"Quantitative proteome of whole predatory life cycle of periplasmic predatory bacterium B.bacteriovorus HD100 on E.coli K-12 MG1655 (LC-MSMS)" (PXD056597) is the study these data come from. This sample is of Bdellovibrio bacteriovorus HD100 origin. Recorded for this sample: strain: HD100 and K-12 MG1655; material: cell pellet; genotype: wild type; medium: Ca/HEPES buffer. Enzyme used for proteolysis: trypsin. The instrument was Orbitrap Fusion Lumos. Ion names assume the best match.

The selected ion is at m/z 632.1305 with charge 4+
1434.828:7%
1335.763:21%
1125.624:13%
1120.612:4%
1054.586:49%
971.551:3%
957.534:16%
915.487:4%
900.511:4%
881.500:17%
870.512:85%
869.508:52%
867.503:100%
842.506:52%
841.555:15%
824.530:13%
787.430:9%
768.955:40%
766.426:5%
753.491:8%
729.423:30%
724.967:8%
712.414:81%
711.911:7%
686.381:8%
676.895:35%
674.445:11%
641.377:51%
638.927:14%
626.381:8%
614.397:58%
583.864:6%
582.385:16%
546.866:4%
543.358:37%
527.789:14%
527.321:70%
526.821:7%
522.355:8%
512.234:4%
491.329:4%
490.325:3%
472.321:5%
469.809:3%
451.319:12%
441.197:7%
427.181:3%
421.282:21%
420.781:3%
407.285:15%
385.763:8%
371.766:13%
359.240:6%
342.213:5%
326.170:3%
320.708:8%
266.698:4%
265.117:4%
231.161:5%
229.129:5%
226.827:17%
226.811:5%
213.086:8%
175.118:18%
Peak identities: 451.319 (y1); 490.325 (b3++); 522.355 (y2); 546.866 (b4++); 582.385 (b5++); 638.927 (b6++); 674.445 (b7++); 724.967 (b8++); 766.426 (y4)
Possible peptides:
  [+304.2071]-IK[+304.2071]ELALATPDVDEAK[+304.2071] (confidence 90%)
Formula: C95[13C]21H196N20[15N]6O34
Calculated monoisotopic mass: 2524.4934 Da
Precursor mass error: -0.2 ppm
Explained intensity: 7%
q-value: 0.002
Source protein: Negative regulator of flagellin synthesis (flgM, Q6MQD5)
Taxon: Bdellovibrio bacteriovorus
Measured neutral mass: 2524.493 Da
Stretches of unproven order: I1-E3, P9-V11, D12-E13
Further peaks fit a co-eluting peptide: [+304.2071]-RVPLAPDIDAAIIAR (3+), giving 175.118 (y1); 359.240 (y3); 472.321 (y4); 543.358 (y5); 614.397 (y6); 729.423 (y7); 841.555 (b5); 842.506 (y8); 957.534 (y9); 1054.586 (y10); 1125.624 (y11); 1335.763 (y13); 1434.828 (y14)